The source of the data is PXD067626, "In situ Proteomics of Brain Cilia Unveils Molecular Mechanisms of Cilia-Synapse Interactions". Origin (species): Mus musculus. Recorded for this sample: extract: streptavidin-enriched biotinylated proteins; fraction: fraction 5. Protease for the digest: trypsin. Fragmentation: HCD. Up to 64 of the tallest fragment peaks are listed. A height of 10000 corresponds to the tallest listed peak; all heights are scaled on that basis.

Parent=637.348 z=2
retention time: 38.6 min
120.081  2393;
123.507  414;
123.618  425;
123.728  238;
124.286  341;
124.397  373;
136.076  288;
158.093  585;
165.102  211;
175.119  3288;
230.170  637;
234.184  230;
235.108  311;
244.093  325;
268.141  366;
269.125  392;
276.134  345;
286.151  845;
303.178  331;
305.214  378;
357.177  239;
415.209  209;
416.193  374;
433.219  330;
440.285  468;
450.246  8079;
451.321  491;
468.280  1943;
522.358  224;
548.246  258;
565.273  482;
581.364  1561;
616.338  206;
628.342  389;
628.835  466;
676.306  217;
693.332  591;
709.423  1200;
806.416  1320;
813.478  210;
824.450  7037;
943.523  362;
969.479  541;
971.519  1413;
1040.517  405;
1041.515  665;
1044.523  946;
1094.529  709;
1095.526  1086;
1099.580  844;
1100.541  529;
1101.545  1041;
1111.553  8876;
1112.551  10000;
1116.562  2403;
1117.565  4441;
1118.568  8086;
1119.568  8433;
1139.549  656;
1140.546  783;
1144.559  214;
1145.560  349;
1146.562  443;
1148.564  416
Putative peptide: [TMTpro]-YIQDFQR
Conf.: high
Modifications: a TMTpro tag on the N-terminus
Elemental formula: C52[13C]7H89N13[15N]2O16
Calculated mass: 1272.6787 Da
Explained intensity: 38%
Backbone bonds with an ion: 6 of 6
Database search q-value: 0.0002
Observed mass: 1272.681 Da
Order not fixed by the main ion series: none
Annotated peaks: 120.081 is immonium F, 136.076 is immonium Y, 158.093 is y1-17, 175.119 is y1, 286.151 is y2-17, 303.178 is y2, 305.214 is cleaved tag, 357.177 is int(IQD), 433.219 is y3-17, 440.285 is a1, 450.246 is y3, 468.280 is b1, 548.246 is y4-17, 565.273 is y4, 581.364 is b2, 628.342 is precursor-18^2, 628.835 is precursor-17^2, 676.306 is y5-17, 693.332 is y5, 709.423 is b3, 806.416 is y6, 824.450 is b4, 943.523 is a5, 971.519 is b5, 1099.580 is b6